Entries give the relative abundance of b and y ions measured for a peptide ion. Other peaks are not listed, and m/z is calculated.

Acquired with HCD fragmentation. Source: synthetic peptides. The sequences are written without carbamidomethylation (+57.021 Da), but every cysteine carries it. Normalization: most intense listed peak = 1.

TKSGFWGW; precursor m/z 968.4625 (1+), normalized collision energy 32
205.097 = 0.380 "y1"
230.150 = 0.500 "b2"
262.119 = 0.210 "y2"
448.198 = 0.840 "y3"
521.272 = 1.000 "b5"
707.351 = 0.760 "b6"
764.373 = 0.690 "b7"

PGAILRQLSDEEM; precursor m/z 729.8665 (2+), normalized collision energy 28
150.058 = 0.350 "y1"
155.081 = 0.130 "b2"
226.119 = 0.320 "b3"
279.101 = 0.160 "y2"
339.203 = 0.230 "b4"
408.144 = 0.070 "y3"
425.269 = 0.100 "b8++"
452.287 = 0.190 "b5"
526.298 = 0.500 "b10++"
590.820 = 0.670 "b11++"
608.388 = 0.150 "b6"
610.202 = 0.060 "y5"
655.341 = 1.000 "b12++"
736.446 = 0.110 "b7"
849.531 = 0.400 "b8"
936.562 = 0.170 "b9"
1007.446 = 0.120 "y8"
1051.589 = 0.260 "b10"
1120.530 = 0.160 "y9"
1180.632 = 0.430 "b11"
1233.614 = 0.120 "y10"
1304.651 = 0.060 "y11"
1309.675 = 0.180 "b12"
1361.673 = 0.120 "y12"

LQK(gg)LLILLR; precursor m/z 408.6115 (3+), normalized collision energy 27
175.119 = 0.140 "y1"
242.150 = 0.180 "b2"
257.689 = 0.060 "y4++"
288.203 = 0.290 "y2"
299.190 = 0.060 "b4++"
355.732 = 0.040 "b5++"
401.287 = 1.000 "y3"
484.288 = 0.150 "b3"
514.371 = 0.880 "y4"
597.372 = 0.200 "b4"
627.455 = 0.270 "y5"
710.456 = 0.240 "b5"
740.539 = 0.050 "y6"

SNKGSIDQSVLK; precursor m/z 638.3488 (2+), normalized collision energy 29
147.113 = 0.090 "y1"
260.197 = 0.100 "y2"
330.177 = 0.190 "b3"
359.265 = 0.030 "y3"
387.199 = 0.040 "b4"
446.297 = 0.050 "y4"
459.220 = 0.010 "b9++"
474.231 = 0.030 "b5"
537.811 = 0.020 "y10++"
574.356 = 0.080 "y5"
587.315 = 0.030 "b6"
594.833 = 0.120 "y11++"
689.383 = 0.110 "y6"
702.342 = 0.020 "b7"
802.467 = 0.060 "y7"
830.400 = 0.020 "b8"
889.499 = 0.110 "y8"
917.432 = 0.030 "b9"
946.520 = 1.000 "y9"
1016.501 = 0.040 "b10"
1129.585 = 0.020 "b11"